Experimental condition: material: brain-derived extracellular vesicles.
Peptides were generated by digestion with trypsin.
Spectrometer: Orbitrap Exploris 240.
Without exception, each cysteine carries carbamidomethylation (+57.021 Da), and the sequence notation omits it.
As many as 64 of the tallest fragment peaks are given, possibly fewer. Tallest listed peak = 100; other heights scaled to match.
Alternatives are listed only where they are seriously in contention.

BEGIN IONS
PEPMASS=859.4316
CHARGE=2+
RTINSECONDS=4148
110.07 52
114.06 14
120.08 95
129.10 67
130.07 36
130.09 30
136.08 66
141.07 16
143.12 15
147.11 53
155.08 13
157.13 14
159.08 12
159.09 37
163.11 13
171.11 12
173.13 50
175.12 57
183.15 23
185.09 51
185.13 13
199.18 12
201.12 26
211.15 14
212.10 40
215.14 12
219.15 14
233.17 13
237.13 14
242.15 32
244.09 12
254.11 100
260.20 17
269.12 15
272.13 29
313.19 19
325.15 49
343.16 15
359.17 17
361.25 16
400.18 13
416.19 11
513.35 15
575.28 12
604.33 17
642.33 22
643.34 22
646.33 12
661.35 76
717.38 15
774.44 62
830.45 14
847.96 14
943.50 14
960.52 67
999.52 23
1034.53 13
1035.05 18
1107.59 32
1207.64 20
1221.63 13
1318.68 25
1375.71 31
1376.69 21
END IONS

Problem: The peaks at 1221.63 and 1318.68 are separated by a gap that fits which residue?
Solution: Observed 97.05, residue mass 97.05, matched to proline (P).

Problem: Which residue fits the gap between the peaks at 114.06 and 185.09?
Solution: That is a gap of 71.03, so it matches alanine (A) (residue mass 71.04).

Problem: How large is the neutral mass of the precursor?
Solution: With 1.00728 as the proton mass, (m/z − 1.00728) × 2 = 1716.849 Da.

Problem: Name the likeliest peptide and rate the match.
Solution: (+42.01)-AASAGPNFWLGNETLK
Assignment confidence: 0.99

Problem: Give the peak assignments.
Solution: 114.06 b1, 120.08 immonium F, 129.10 y1-H2O, 130.09 y1-NH3, 141.07 int AS-H2O, 143.12 int LG-CO, 147.11 y1, 155.08 int GP, 159.08 int AS, 159.09 immonium W, 171.11 int LG, 185.09 b2, 212.10 int PN, 215.14 int TL, 244.09 int NE, 254.11 b3-H2O, 260.20 y2, 269.12 int GPN, 272.13 b3, 325.15 b4-H2O, 343.16 b4, 359.17 int PNF, 361.25 y3, 400.18 b5, 416.19 int GPNF, 604.33 y5, 643.34 y6-H2O, 661.35 y6, 774.44 y7, 943.50 y8-NH3, 960.52 y8, 1107.59 y9, 1221.63 y10, 1318.68 y11, 1375.71 y12